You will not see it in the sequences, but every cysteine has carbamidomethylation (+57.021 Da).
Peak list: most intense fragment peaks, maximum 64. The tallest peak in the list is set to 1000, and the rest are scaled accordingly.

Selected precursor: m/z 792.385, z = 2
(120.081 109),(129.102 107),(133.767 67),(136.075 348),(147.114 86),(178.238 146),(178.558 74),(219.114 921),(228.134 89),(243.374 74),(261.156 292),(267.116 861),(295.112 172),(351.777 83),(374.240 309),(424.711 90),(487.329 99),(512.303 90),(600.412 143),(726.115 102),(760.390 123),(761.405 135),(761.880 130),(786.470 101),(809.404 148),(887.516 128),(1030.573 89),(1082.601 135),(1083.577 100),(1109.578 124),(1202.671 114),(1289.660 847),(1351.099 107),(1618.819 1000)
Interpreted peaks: 147.11 y1 +K | 261.16 y2 +N | 374.24 y3 +L | 487.33 y4 +I | 600.41 y5 +L | 786.47 y7 +AD | 887.52 y8 +T | 1289.66 y12 | 295.11 b2 +YM | 129.10 y1-H2O | 267.12 a2 | 228.13 internal LN | 136.08 immonium Y
Candidates:
  YMSGEETADLILNK, high
Modifications: none; Elemental formula: C68H110N16O25S; Calculated monoisotopic mass: 1582.7549 Da; Intensity explained: 47%; Bond coverage: 8 of 13; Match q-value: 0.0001; Measured neutral mass: 1582.755 Da

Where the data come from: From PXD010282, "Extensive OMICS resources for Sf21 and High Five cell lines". The study's record names Spodoptera frugiperda and Trichoplusia ni. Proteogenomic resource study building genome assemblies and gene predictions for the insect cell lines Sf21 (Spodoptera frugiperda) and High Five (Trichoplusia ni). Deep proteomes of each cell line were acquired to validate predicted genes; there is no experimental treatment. The sample: strain: High Five; material: cells; extract: tryptic peptides, high pH reversed-phase prefractionated; method: MaxQuant Andromeda peak list, HCD FTMS. Proteins were proteolysed with trypsin. Note that fragments of known charge are reported as if singly charged.